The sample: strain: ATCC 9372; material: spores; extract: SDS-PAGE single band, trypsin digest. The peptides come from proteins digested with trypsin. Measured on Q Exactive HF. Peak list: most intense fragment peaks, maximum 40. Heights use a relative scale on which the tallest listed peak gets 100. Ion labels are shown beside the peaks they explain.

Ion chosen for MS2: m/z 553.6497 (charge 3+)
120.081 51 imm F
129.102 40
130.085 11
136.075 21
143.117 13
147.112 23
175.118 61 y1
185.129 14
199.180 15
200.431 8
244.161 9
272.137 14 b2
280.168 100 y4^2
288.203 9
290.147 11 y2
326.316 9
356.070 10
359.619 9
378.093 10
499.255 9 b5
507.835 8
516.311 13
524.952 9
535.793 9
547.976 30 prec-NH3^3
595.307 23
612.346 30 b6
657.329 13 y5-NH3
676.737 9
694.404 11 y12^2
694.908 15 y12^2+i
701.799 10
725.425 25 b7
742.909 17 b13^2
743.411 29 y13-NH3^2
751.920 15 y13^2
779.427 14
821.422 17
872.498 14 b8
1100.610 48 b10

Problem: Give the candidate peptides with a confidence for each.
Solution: RDLGGLIFIDLRDR
P(correct): 99%
Also possible: n/a

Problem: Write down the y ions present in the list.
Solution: y1, y2, y4, y12 and y13.

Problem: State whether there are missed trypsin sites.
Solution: After R1 and R12; 2 in total.